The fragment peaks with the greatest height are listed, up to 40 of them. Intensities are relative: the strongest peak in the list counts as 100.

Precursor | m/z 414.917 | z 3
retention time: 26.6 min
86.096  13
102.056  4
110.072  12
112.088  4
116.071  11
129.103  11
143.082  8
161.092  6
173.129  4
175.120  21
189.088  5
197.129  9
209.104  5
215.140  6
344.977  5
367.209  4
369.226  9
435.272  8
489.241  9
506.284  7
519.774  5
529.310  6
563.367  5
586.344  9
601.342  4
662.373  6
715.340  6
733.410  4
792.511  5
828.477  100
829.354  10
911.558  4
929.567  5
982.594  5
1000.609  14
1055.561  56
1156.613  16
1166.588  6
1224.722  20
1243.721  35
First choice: EIAHTKKLFR, probability 99%
PTMs: none
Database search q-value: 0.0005
Protein match: CBP80/20-dependent translation initiation factor (CTIF, O43310)
Residues: 179-188
Protein's organism: Homo sapiens
Order not shown by the fragments: E1-I2, T5-K6, L8-F9
Identified fragments:
  86.096 imm L/I
  102.056 a1
  110.072 imm H
  112.088 imm R-NH3
  175.120 y1
  215.140 a2
  367.209 HTK internal
  435.272 y3
  563.367 y4
  792.511 y6
  911.558 y7-H2O
  929.567 y7
  982.594 y8-H2O
  1000.609 y8
Further peaks fit a co-eluting peptide: STARLPENAER (3+), giving b2 189.088, y4 489.241, b5 529.310, y6 715.340, y9 1055.561, y10 1156.613

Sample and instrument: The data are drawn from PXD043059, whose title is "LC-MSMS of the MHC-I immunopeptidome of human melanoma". Sample organism: Homo sapiens. Conditions of this sample: extract: MHC class I immunoprecipitated peptides. A protease was not used on the sample before the peptides were measured. The instrument used was orbitrap.